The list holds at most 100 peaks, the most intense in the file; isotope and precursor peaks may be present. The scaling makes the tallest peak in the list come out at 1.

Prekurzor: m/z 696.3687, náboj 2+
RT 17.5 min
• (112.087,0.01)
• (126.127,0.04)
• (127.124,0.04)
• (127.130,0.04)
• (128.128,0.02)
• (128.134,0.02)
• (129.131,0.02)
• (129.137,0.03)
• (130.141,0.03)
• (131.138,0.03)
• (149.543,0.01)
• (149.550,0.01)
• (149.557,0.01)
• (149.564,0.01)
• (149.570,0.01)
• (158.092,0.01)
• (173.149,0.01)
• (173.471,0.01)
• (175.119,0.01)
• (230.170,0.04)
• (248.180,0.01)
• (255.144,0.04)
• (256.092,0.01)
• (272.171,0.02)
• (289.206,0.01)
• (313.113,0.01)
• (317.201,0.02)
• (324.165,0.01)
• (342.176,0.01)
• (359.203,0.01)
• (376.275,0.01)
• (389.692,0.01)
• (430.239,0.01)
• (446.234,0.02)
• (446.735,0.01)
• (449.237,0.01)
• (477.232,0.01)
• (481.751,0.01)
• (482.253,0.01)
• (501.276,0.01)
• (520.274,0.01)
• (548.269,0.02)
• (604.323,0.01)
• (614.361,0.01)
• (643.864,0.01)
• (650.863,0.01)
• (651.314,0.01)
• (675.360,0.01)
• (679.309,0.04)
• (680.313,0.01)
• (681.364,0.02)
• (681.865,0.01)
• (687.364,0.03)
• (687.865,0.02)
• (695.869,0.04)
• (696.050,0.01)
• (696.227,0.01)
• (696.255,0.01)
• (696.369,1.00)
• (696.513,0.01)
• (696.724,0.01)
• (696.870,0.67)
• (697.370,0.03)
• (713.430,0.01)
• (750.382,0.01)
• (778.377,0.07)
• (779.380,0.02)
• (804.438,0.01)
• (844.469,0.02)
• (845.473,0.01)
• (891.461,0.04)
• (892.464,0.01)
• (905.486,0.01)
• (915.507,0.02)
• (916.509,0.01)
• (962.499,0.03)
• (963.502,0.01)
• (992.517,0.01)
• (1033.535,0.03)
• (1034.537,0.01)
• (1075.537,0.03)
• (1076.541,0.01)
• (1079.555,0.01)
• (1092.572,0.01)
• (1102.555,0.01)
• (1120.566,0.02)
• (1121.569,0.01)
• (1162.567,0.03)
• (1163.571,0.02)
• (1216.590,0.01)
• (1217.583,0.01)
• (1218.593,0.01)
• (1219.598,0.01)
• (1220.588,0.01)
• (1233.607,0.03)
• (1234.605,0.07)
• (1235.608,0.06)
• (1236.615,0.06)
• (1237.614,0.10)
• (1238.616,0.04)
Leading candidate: (tmt)-SC(cam)AMVLAASPR
How sure: 0.99
Modifications: a TMT 6/10/11-plex tag on the N-terminus and carbamidomethylation on C2 | Molecular formula: C55[13C]4H103N16[15N]O17S2 | Calculated monoisotopic mass: 1390.7264 Da | Matched intensity: 79% | Bonds covered: 10 of 10 | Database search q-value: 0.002 | Protein match: Putative tRNA-binding protein (CTHT_0035530, G0S6Y9) | Protein's organism: Chaetomium thermophilum | Neutral mass: 1390.723 Da
Marked peaks:
696.369 → parent++
696.870 → parent++ iso1
778.377 → b5
255.144 → y2-NH3
127.130 → tag reporter
891.461 → b6
230.170 → cleaved tag
679.309 → b4
126.127 → tag reporter
127.124 → tag reporter
962.499 → b7
697.370 → parent++ iso2
687.364 → parent-H2O++
129.137 → tag reporter
1033.535 → b8
1075.537 → y10
130.141 → tag reporter
131.138 → tag reporter
128.128 → tag reporter
1120.566 → b9
129.131 → tag reporter
128.134 → tag reporter
548.269 → b3
687.865 → parent-H2O++ iso1
844.469 → y8
915.507 → y9
779.380 → b5 iso1
317.201 → b1
272.171 → y2
175.119 → y1
1076.541 → y10 iso1
713.430 → y7
892.464 → b6 iso1
963.502 → b7 iso1
477.232 → b2
342.176 → y3-NH3
1034.537 → b8 iso1
614.361 → y6
1121.569 → b9 iso1
501.276 → y5
680.313 → b4 iso1
916.509 → y9 iso1
359.203 → y3
289.206 → a1
449.237 → a2
750.382 → a5
1102.555 → b9-H2O
520.274 → a3
845.473 → y8 iso1
430.239 → y4
158.092 → y1-NH3
112.087 → imm(R-NH3)
651.314 → a4
1092.572 → a9

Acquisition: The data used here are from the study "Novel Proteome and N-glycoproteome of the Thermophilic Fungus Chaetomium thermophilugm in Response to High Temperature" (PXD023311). The sample is from Thermochaetoides thermophila. The sample: strain: CGMCC 3.17990; material: mycelium; medium: CCM medium; time: 3 days growth; temperature: 30, 50 and 55 °C mixed in one TMT set; fraction: 7. Proteins were subjected to digestion with trypsin. The mass spectrometer used was Q Exactive Plus, with HCD as the fragmentation method.